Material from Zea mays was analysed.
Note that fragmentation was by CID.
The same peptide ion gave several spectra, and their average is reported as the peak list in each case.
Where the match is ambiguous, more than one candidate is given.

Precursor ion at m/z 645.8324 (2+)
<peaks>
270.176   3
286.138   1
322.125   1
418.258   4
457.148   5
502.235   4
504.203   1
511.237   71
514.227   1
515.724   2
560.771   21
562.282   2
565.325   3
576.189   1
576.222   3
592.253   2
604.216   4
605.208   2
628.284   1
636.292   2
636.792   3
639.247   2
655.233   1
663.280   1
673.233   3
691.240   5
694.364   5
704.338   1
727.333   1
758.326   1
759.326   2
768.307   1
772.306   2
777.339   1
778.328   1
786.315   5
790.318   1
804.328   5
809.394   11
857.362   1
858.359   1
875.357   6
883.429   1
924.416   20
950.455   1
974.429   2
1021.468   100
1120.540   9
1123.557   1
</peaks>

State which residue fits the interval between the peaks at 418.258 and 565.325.
They sit 147.067 apart, and that matches phenylalanine (F) (residue mass 147.068).

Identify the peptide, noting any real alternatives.
AVVPDDEFSLAK
Certainty: 99%

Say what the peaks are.
b3 = 270.18, y4 = 418.26, internal PDDE = 457.15, y9-H2O++ = 502.24, y9++ = 511.24, y10++ = 560.77, y5 = 565.33, internal PDDEF = 604.22, internal PDDEF isotope = 605.21, internal PDDEFS = 691.24, y6 = 694.36, y7 = 809.39, y8 = 924.42, y9 = 1021.47, y10 = 1120.54

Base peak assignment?
m/z 1021.468 represents y9, namely the last 9 residues (PDDEFSLAK), charge 1+.

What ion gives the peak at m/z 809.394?
At m/z 809.394 the ion is y7, which denotes the last 7 residues (DEFSLAK), charge 1+.